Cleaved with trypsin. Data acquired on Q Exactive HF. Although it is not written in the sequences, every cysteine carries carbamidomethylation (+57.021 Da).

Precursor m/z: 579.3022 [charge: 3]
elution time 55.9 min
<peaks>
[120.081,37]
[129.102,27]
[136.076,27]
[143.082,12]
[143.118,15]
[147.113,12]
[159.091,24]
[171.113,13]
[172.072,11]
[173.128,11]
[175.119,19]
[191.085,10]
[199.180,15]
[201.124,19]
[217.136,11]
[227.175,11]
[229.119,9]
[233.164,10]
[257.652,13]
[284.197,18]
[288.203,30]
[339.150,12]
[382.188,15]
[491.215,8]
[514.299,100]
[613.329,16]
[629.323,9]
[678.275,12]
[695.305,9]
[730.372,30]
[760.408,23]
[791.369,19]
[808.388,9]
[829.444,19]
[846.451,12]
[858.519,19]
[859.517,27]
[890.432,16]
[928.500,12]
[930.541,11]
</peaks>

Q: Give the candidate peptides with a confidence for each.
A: QGWHWIVVTDPELR - 0.99

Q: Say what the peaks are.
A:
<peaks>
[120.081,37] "n/a"
[129.102,27] "n/a"
[136.076,27] "n/a"
[143.082,12] "n/a"
[143.118,15] "n/a"
[147.113,12] "n/a"
[159.091,24] "immonium W"
[171.113,13] "n/a"
[172.072,11] "n/a"
[173.128,11] "internal-VT-CO"
[175.119,19] "y1"
[191.085,10] "n/a"
[199.180,15] "n/a"
[201.124,19] "internal-VT"
[217.136,11] "n/a"
[227.175,11] "n/a"
[229.119,9] "n/a"
[233.164,10] "n/a"
[257.652,13] "y4 2+"
[284.197,18] "n/a"
[288.203,30] "y2"
[339.150,12] "b5-H2O 2+"
[382.188,15] "n/a"
[491.215,8] "b4-H2O"
[514.299,100] "y4"
[613.329,16] "n/a"
[629.323,9] "y5"
[678.275,12] "b5-NH3"
[695.305,9] "b5"
[730.372,30] "y6"
[760.408,23] "n/a"
[791.369,19] "n/a"
[808.388,9] "b6"
[829.444,19] "y7"
[846.451,12] "n/a"
[858.519,19] "n/a"
[859.517,27] "n/a"
[890.432,16] "b7-NH3"
[928.500,12] "n/a"
[930.541,11] "n/a"
</peaks>

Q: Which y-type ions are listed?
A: y1, y2, y4, y5, y6 and y7.

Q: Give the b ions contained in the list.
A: b5 and b6.

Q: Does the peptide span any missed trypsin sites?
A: There are none.